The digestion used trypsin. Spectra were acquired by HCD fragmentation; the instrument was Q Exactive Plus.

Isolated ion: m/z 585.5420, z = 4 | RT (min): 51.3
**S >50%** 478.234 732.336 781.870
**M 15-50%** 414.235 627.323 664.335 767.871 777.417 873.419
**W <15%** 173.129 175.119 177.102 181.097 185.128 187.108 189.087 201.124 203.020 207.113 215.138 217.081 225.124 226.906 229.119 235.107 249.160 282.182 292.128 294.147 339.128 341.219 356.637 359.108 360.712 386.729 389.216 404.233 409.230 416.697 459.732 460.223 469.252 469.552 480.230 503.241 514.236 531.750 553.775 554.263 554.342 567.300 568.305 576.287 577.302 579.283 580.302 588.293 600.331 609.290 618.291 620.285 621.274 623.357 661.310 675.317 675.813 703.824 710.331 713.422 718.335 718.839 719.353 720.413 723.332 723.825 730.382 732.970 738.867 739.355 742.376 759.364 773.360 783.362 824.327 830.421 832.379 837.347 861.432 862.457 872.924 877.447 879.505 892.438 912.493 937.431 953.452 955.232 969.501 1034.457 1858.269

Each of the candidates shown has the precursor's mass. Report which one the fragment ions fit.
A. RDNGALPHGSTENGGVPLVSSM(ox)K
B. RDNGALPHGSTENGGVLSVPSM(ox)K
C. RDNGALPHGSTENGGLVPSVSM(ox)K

Choice B, RDNGALPHGSTENGGVLSVPSM(ox)K.

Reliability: very high
Ion assignments: 294.147 is y2, 478.234 is y4, 577.302 is y5, 664.335 is y6, 777.417 is y7, 389.216 is y7^2, 514.236 is b5, 627.323 is b6, 861.432 is b8, 459.732 is b9^2, 503.241 is b10^2, 553.775 is b11^2, 618.291 is b12^2, 675.317 is b13^2, 703.824 is b14^2, 469.552 is b14^3, 732.336 is b15^2, 781.870 is b16^2, 588.293 is b18^3, 414.235 is y4-CH4SO, 460.223 is y4-H2O, 713.422 is y7-CH4SO, 609.290 is b12-H2O^2, 723.332 is b15-H2O^2, 723.825 is b15-NH3^2, 773.360 is b16-NH3^2, 872.924 is b18-H2O^2, 873.419 is b18-NH3^2, 173.129 is LS-CO internal, 185.128 is AL internal, 187.108 is SV internal, 189.087 is ST internal, 201.124 is LS internal, 282.182 is ALP internal, 675.813 is b13^2 M+1